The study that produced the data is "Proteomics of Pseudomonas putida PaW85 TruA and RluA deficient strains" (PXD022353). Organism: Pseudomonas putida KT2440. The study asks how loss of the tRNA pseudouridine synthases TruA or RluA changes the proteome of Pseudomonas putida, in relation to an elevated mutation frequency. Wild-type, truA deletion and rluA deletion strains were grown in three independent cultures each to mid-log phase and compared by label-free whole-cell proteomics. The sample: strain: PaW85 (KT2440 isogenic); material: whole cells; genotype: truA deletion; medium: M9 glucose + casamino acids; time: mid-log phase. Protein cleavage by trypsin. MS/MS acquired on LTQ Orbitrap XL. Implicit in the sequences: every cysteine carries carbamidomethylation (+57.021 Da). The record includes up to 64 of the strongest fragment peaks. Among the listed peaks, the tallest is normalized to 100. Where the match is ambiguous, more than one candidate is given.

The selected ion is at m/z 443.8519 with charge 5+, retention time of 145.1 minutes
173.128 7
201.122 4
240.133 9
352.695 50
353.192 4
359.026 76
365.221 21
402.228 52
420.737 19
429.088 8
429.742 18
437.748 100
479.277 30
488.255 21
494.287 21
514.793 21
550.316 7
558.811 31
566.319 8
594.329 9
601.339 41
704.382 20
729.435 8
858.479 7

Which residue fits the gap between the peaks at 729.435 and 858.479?
For a gap of 129.044, the match is glutamate (E), with residue mass 129.043.

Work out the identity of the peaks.
488.26 [y4] | 601.34 [y5 +L] | 729.44 [y6 +K] | 365.22 [y6++] | 858.48 [y7 +E] | 429.74 [y7++] | 479.28 [y8++ +V] | 514.79 [y9++ +A] | 550.32 [y10++ +A] | 704.38 [b6] | 352.70 [b6++] | 402.23 [b7++ +V] | 437.75 [b8++ +A] | 494.29 [b9++ +I] | 558.81 [b10++ +E] | 594.33 [b11++ +A] | 420.74 [y7-H2O++]

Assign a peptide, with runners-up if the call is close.
RPLAEHVAIEAAVEKLQNAR
Certainty: 99%

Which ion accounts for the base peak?
m/z 437.748 is b8++: the first 8 residues (RPLAEHVA), charge 2+.

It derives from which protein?
Acetolactate synthase (PP_1157, Q877U6), residues 179 to 198.

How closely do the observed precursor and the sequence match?
The m/z calculates to 443.8519, so the error is -0.1 ppm.